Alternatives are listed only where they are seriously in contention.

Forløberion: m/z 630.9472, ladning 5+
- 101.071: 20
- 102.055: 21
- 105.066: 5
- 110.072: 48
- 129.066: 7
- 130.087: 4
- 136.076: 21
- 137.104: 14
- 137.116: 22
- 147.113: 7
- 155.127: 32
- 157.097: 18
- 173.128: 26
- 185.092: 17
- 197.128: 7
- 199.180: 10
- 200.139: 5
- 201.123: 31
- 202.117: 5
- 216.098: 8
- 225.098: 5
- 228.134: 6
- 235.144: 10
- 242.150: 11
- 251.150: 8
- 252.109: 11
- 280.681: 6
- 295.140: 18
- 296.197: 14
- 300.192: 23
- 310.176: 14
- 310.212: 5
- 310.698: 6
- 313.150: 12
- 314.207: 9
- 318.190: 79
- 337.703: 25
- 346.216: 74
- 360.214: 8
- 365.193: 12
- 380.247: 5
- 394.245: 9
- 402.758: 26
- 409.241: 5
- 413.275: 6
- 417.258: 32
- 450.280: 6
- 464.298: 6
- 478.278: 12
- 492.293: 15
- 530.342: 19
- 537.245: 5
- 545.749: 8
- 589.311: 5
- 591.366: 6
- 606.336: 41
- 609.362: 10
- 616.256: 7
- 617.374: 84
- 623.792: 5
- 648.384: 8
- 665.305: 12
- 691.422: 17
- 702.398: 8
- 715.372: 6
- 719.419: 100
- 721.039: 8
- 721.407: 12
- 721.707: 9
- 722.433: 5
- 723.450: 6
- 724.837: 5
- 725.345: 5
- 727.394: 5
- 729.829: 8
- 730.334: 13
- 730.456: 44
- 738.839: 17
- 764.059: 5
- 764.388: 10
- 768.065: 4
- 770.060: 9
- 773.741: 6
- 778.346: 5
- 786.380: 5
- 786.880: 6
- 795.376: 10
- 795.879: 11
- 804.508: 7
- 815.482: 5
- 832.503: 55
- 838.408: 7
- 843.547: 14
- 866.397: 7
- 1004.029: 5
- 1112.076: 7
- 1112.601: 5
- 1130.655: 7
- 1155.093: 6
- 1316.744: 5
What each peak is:
b7	719.419
y5	617.374
y2	318.190
b8	832.503
Imm-H	110.072
y6	730.456
b6	606.336
y3	417.258
y1	155.127
internal LS	201.123
internal LS-28	173.128
internal SLV	300.192
y1-18	137.116
Imm-Y	136.076
Imm-E	102.055
a2	101.071
y4	530.342
internal PSQ-18	295.140
internal VG	157.097
a7	691.422
internal PS	185.092
b5	492.293
y7	843.547
internal LLS-18	296.197
y8-17(2+)	478.278
internal PSQ	313.150
internal LHN	365.193
b3	242.150
internal HN	252.109
b22(3+)	770.060
internal LLS	314.207
b7(2+)	360.214
internal LH	251.150
internal SQ	216.098
b7-17	702.398
internal PSQSTD	616.256
b2	129.066
y10	1130.655
a8	804.508
b14-18(2+)	715.372
a5	464.298
internal NI	228.134
internal LSLV	413.275
y21(3+)	773.741
internal NI-28	200.139
y12	1316.744
internal HS	225.098
b6-17	589.311
y18(2+)	1004.029
b8-17	815.482
Peptide: AGLLHNILPSQSTDLHHSVGTELLSLVYK(+8), secure
Theoretical neutral mass: 3149.6964 Da
Cleavages seen: 16 of 28
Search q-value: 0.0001
Order taken from the database: A1-G2, L4-H5, P9-Q11, S12-H17, S18-V19, G20-E22

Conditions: Species: Homo sapiens. Sample conditions: strain: HEK293T; material: nuclear extract pull-down; extract: mononucleosome pull-down, in-gel digest; bait: H2AK119ub1 mononucleosome and unmodified H2A mononucleosome mixed. Digested with trypsin. Tandem mass spectra were obtained on Q Exactive by means of HCD fragmentation.